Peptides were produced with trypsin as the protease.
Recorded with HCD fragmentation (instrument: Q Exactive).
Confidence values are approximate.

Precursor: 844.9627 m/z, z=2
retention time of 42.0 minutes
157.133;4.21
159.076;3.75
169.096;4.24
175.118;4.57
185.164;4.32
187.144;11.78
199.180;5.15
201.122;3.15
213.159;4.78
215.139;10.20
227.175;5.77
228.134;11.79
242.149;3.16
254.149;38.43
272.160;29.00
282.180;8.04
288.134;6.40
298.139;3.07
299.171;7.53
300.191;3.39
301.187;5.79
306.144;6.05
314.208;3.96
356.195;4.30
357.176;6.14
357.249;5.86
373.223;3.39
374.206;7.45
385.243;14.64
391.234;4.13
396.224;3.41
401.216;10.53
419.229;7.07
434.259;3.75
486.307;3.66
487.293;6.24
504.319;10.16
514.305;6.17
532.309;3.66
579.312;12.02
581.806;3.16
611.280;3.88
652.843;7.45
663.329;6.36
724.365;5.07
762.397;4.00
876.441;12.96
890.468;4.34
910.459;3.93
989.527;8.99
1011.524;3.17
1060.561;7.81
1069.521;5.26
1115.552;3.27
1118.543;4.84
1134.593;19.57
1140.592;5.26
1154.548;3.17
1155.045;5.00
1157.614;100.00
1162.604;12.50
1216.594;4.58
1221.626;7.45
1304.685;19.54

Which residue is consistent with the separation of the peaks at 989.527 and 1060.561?
Here the gap is 71.034, a match for alanine (A) with its residue mass of 71.037.

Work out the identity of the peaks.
{"434.259": "y4", "663.329": "y6 +ND", "762.397": "y7 +V", "876.441": "y8 +N", "989.527": "y9 +I", "1060.561": "y10 +A", "1157.614": "y11 +P", "579.312": "y11++", "1304.685": "y12 +F", "652.843": "y12++", "159.076": "b2 +GT", "272.160": "b3 +L", "385.243": "b4 +L", "532.309": "b5 +F", "1140.592": "y11-NH3", "254.149": "b3-H2O", "514.305": "b5-H2O", "357.249": "a4", "504.319": "a5", "169.096": "PA internal", "187.144": "TL-CO internal", "199.180": "LL-CO internal", "201.122": "VT internal", "215.139": "TL internal", "227.175": "LL internal", "228.134": "IN internal", "282.180": "PAI internal", "299.171": "AIN internal", "396.224": "PAIN internal"}

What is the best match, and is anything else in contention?
GTLLFPAINVNDSVTK
Reliability: 99%

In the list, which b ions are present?
b2, b3, b4 and b5.

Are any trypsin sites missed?
It has none.

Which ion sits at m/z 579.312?
m/z 579.312 = y11++; the last 11 residues (PAINVNDSVTK), charge 2+.

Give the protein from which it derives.
Adenosylhomocysteinase (SAHH, P68172, Nicotiana sylvestris), residues 220 to 235 (shared; other genes: 6).